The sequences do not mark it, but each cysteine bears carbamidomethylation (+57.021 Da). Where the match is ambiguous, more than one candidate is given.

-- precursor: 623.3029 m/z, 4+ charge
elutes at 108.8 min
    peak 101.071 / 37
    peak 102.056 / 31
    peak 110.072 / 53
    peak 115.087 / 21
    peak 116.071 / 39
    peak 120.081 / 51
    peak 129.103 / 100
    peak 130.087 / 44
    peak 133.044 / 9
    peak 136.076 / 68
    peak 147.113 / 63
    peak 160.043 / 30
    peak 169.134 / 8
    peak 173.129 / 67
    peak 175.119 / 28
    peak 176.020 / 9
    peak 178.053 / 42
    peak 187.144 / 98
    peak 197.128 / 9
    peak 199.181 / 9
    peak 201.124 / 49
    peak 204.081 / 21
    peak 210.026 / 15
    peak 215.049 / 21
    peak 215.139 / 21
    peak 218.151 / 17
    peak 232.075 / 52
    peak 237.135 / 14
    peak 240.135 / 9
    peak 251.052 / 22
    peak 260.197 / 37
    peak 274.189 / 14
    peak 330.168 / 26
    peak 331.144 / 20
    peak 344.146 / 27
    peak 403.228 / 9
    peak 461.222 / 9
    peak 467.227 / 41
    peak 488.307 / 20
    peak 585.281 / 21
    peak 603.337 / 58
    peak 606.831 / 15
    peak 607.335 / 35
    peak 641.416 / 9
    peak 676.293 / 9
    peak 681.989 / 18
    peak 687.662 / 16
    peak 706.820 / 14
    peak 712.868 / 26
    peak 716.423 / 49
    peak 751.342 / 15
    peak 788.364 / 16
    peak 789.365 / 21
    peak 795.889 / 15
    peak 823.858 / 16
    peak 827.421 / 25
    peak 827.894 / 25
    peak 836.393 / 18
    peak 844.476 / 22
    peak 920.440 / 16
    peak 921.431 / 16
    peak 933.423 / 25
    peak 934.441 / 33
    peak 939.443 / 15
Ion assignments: y1-H2O at 129.103; y3²⁺ at 187.144; y1 at 147.113; y5 at 603.337; imm(H) at 110.072; b2 at 232.075; y6 at 716.423; y1-NH3 at 130.087; y2 at 260.197; imm(Q) at 101.071; imm(E) at 102.056; int(LDD) at 344.146; y7 at 844.476; a2 at 204.081; b3 at 331.144; y4 at 488.307; b15²⁺ at 823.858; b9-H2O at 921.431; y18³⁺ at 687.662; b9 at 939.443; b13-H2O²⁺ at 706.820; b9-H2O²⁺ at 461.222; imm(C(cam)) at 133.044
Potential peptides: {"ACVVHGSDLKDM[+15.9949]TSEQLDDILK": 0.99}
Modified residues: oxidation on M12
Monoisotopic mass: 2489.1778 Da
Explained intensity: 46%
Bond coverage: 11 of 21
Source protein: Sodium/potassium-transporting ATPase subunit alpha-1 (ATP1A1, P05023)
Position in protein: 662-683
Protein's organism: Homo sapiens
Precursor neutral mass: 2489.182 Da

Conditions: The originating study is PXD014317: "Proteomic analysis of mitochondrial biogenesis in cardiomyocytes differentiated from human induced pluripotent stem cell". The study covers Homo sapiens and Mus musculus. Experimental condition: material: iPSC-derived cardiomyocytes; time: day 39 of differentiation; extract: mitochondria-enriched protein extract. The digest was prepared with trypsin. MS instrument: Q Exactive.